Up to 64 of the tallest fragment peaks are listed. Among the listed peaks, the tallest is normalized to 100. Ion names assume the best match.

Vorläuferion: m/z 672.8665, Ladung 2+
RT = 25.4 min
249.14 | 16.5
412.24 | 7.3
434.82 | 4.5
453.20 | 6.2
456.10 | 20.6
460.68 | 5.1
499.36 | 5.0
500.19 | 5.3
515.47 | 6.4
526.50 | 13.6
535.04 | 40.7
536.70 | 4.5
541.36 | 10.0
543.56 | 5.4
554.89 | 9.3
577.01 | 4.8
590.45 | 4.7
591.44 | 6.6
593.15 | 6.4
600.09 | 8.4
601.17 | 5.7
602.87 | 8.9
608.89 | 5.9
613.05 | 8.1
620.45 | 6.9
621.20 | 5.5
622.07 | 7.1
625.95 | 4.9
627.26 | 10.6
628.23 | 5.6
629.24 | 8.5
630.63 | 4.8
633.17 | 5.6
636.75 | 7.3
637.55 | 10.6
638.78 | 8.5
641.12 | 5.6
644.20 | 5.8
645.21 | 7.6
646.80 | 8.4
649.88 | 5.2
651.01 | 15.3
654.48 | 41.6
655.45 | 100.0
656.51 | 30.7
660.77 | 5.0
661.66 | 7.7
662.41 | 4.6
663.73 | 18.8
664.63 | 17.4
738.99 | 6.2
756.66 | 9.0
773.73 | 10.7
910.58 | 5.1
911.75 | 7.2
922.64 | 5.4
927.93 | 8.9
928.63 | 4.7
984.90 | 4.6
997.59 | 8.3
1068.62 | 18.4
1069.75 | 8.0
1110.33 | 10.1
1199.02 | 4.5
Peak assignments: 773.73 [y(7)] | 456.10 [y(8)^2+ +H] | 997.59 [y(9) +S] | 499.36 [y(9)^2+] | 1068.62 [y(10) +A] | 535.04 [y(10)^2+] | 600.09 [b(11)^2+] | 756.66 [y(7)-NH3] | 249.14 [a(2)] | 1069.75 [y(10) isotope]
Best hit: YIASHQNLTVAK (almost certain, 99%)
Modified residues: none
Formula: C60H97N17O18
Error: -1.0 ppm
Explained intensity: 21%
From protein: LPXTG-motif cell wall anchor domain-containing protein/fimbrial isopeptide formation D2 domain-containing protein (SAMN02745229_01516, A0A1M5YIL5)
Taxon: Butyrivibrio fibrisolvens
Residues whose order the peaks leave open: Y1-I2, Q6-A11

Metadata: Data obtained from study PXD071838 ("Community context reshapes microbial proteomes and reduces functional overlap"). The protease used was trypsin. The technique used to fragment the peptides was CID. Fragment tolerance: 0.5 m/z.